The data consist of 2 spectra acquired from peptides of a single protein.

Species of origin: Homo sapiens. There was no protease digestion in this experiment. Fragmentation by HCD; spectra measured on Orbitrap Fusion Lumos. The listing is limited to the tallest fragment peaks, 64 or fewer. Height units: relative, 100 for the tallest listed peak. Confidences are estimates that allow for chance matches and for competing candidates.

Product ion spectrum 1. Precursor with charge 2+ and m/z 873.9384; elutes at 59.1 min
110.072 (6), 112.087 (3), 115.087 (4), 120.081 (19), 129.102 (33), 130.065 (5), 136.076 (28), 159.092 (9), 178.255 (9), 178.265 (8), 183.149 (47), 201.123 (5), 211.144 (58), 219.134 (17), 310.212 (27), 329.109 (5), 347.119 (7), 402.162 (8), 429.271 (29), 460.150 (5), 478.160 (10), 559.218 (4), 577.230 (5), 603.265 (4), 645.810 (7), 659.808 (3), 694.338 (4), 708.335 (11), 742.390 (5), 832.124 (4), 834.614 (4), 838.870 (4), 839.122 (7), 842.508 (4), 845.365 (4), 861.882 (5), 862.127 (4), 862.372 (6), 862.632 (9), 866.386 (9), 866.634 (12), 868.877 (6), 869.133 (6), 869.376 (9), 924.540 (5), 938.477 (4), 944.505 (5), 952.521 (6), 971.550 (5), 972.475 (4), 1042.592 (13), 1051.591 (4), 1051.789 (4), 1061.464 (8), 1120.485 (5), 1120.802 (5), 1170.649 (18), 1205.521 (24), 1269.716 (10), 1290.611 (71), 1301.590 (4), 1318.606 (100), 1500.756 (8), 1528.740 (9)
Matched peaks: b13 1318.606; a13 1290.611; y4 429.271; PIV internal 310.212; b12 1205.521; y11 1170.649; y2 219.134; y10 1042.592; b14++ 708.335; b5 478.160; y12 1269.716; b15 1528.740; a15 1500.756; b10 1061.464; b4 347.119; y9 971.550; b6 577.230; b5-H2O 460.150; b4-H2O 329.109; y2-H2O 201.123; y8 842.508; b13-NH3 1301.590; b12++ 603.265; b6-H2O 559.218; immonium R-NH3 112.087; b13++ 659.808
Peptide call: SGSDMVQAERSGIPIVT
Reliability: 99%

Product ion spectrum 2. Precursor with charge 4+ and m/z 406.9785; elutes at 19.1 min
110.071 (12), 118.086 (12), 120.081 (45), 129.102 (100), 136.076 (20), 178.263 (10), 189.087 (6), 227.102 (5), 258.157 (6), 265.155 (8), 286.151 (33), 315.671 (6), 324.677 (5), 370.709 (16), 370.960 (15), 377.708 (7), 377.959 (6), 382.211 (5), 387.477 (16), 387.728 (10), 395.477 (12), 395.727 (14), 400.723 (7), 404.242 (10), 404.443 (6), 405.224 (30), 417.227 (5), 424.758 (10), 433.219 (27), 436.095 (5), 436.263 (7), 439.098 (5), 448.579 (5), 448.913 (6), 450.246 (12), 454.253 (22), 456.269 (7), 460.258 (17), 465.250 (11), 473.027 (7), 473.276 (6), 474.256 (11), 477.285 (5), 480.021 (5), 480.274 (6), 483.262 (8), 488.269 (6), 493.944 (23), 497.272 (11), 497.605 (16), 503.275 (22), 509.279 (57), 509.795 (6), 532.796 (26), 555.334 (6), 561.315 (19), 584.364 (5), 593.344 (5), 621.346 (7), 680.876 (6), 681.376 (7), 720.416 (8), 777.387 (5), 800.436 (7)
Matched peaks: immonium F 120.081; b2 286.151; a3 405.224; b3 433.219; y9++ 532.796; b12+++ 503.275; b11+++ 454.253; b4 561.315; y1 118.086; y7++ 424.758; y2 265.155; y6 720.416; b11++ isotope 681.376; KGRN internal 456.269; b11++ 680.876; b5-H2O++ 315.671; a2 258.157; y8-H2O++ 480.274; b6 777.387; b5++ 324.677
Peptide call: REFKSEKGRNKFV
Reliability: 99%

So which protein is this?
Complement C3 (C3, P01024).